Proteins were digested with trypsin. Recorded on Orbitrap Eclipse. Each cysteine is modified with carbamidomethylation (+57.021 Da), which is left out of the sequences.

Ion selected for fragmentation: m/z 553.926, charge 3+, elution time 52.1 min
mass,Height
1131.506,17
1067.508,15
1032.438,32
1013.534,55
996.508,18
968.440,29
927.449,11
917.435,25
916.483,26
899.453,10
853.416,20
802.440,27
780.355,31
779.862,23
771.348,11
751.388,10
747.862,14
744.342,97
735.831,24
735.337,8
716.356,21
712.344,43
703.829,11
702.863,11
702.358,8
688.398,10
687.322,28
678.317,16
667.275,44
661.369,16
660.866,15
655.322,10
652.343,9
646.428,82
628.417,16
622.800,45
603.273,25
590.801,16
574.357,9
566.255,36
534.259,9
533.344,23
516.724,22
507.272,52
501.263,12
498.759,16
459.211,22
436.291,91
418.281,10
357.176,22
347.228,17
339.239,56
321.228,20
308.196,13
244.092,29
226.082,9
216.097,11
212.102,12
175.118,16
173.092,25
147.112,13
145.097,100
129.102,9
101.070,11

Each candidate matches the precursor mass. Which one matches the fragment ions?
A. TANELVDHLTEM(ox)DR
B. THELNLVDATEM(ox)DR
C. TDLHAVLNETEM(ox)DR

A

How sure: firm
Interpreted peaks:
145.097: a2+
173.092: b2+
175.118: y1+
357.176: int. NEL
459.211: y7++
516.724: y8++
534.259: y9-CH4SO++
566.255: y9++
590.801: y10-CH4SO++
603.273: y5-CH4SO+
622.800: y10++
655.322: y11-CH4SO++
667.275: y5+
678.317: y11-H2O++
687.322: y11++
712.344: y12-CH4SO++
716.356: y6-CH4SO+
735.337: y12-H2O++
735.831: y12-NH3++
744.342: y12++
747.862: y13-CH4SO++
771.348: y13-NH3++
779.862: y13++
780.355: y6+
853.416: y7-CH4SO+
968.440: y8-CH4SO+
1032.438: y8+
1067.508: y9-CH4SO+
1131.506: y9+